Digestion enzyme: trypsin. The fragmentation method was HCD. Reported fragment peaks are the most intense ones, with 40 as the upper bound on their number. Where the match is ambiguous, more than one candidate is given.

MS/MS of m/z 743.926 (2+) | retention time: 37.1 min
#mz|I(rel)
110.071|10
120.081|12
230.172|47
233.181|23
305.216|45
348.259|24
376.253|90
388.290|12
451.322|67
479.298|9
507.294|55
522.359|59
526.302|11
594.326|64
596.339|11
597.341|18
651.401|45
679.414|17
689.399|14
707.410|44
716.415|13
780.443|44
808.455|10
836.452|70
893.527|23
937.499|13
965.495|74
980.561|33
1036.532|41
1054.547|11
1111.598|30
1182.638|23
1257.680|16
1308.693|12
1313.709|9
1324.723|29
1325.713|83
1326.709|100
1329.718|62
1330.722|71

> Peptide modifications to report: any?
Yes. Reportable: a TMTpro tag on the N-terminus and a TMTpro tag on K8.

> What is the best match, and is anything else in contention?
[+304.2071]-AMSLEEAK[+304.2071] [0.99]

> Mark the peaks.
whole tag = 305.216; a1 = 348.259; b1 = 376.253; y1 = 451.322; a2 = 479.298; b2 = 507.294; y2 = 522.359; b3 = 594.326; y3 = 651.401; a4 = 679.414; b4-H2O = 689.399; b4 = 707.410; y4 = 780.443; a5 = 808.455; b5 = 836.452; y5 = 893.527; a6 = 937.499; b6 = 965.495; y6 = 980.561; b7 = 1036.532; y7 = 1111.598